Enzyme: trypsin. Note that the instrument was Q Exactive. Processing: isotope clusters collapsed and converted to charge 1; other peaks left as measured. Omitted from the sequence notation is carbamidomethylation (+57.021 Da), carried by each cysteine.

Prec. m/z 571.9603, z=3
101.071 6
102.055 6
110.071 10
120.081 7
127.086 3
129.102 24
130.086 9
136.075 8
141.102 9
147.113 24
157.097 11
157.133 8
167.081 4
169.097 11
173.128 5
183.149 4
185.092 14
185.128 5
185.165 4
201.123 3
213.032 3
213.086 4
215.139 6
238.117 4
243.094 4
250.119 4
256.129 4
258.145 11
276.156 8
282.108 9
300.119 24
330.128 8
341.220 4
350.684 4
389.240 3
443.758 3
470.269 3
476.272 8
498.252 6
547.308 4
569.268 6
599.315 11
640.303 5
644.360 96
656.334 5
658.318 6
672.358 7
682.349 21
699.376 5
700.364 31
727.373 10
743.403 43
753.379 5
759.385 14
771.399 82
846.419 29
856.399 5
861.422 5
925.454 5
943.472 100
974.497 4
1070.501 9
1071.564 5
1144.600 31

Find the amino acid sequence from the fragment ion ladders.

Neutral mass 1712.859 Da (precursor m/z 571.9603, 3+).

The y ions, taken from the C-terminus, build up from water plus a proton (19.018):
y1 147.113: +128.095 = K
y2 276.156: +129.043 = E
y3 389.240: +113.084 = L/I
y4 476.272: +87.032 = S
y5 547.308: +71.036 = A
y6 644.360: +97.052 = P
y7 759.385: +115.025 = D
y8 846.419: +87.034 = S
y9 943.472: +97.053 = P
Last y ion to MH+: 770.39 = unidentified residues

Starting from a proton (1.007), the b series reads from the N-terminus:
b2 185.128: +184.121 = a gap that may be A + L/I (this step gives no order)
b4 470.269: +285.141 = a gap that may be E + R, or V + W (this step gives no order)
b5 599.315: +129.046 = E
b6 700.364: +101.049 = T
b7 771.399: +71.035 = A
b? 1070.501: +299.102 = unidentified residues

From these steps alone: {184.121}{285.141}ETAPSDPASLEK. Read L as L or I.

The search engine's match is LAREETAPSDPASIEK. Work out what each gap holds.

184.121 Da is LA, whose residues add up to 184.121.
285.141 Da is RE, whose residues add up to 285.144.
The whole peptide comes to 1712.858 Da, against 1712.859 measured.

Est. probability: 0.99
Peak labels: Imm-E 102.055; y1-H2O 129.102; y1-NH3 130.086; internal AP-CO 141.102; y1 147.113; internal PS-CO 157.097; a2 157.133; internal PS-H2O 167.081; internal AP 169.097; internal SI-CO 173.128; internal PS 185.092; b2 185.128; internal SI 201.123; internal DP 213.086; internal APS-H2O 238.117; internal APS 256.129; y2-H2O 258.145; y2 276.156; internal PSD-H2O 282.108; internal PSD 300.119; b6²⁺ 350.684; y3 389.240; b4 470.269; y4 476.272; internal PASIE 498.252; y5 547.308; b5 599.315; y6 644.360; b6-H2O 682.349; b6 700.364; a7 743.403; y7 759.385; b7 771.399; y8 846.419; y9-H2O 925.454; y9 943.472; b10 1070.501